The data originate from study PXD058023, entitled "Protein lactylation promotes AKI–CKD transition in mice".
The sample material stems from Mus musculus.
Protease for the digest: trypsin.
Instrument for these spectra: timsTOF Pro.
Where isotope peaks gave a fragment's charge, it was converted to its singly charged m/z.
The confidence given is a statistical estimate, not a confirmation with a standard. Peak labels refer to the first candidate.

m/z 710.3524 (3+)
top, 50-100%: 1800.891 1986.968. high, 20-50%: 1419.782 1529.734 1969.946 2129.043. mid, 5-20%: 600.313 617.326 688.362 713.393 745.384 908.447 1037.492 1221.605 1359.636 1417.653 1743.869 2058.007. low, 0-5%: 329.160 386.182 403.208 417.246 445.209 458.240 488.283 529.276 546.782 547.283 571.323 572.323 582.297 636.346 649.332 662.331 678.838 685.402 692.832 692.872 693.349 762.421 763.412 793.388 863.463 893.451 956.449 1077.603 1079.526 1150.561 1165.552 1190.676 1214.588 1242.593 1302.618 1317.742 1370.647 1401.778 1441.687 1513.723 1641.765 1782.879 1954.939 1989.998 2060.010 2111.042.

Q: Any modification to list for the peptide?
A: Yes, hydroxyisobutyrylation on K5.

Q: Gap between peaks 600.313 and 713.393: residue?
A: The difference is 113.080, which corresponds to leucine or isoleucine (L/I), residue mass 113.084.

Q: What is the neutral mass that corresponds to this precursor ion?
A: First m/z − 1.00728, then × 3: 2128.035 Da.

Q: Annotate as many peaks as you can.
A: [(329.16, "b3"), (386.18, "b4"), (417.25, "y3"), (458.24, "int(WGK[hydroxyisobutyryl])"), (488.28, "y4"), (529.28, "int(AWGK[hydroxyisobutyryl])"), (546.78, "b11++"), (571.32, "int(WGK[hydroxyisobutyryl]I)"), (572.32, "a5"), (582.30, "b5-H2O"), (600.31, "b5"), (617.33, "y5"), (685.40, "a6"), (688.36, "y6"), (692.83, "b13++"), (713.39, "b6"), (745.38, "y7"), (908.45, "y8"), (1037.49, "y9"), (1165.55, "y11"), (1221.61, "b12"), (1302.62, "y12"), (1359.64, "y13"), (1441.69, "b14"), (1529.73, "y15"), (1641.77, "b16"), (1743.87, "y16"), (1782.88, "y17-H2O"), (1800.89, "y17"), (1954.94, "b19"), (1969.95, "y18-NH3"), (1986.97, "y18"), (2058.01, "y19"), (2129.04, "parent")]

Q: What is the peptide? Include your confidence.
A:
#1 AAWGK[hydroxyisobutyryl]IGGHGAEYGAEALER | 90%

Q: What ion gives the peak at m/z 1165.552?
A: The m/z 1165.552 peak is y11, meaning the last 11 residues (GAEYGAEALER), charge 1+.

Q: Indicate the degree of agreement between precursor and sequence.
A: m/z calculated: 710.3519. Resulting error: +0.8 ppm.

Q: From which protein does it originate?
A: Hemoglobin subunit alpha (Hba, P01942), residues 13 to 32; it is shared, with other genes numbering 5.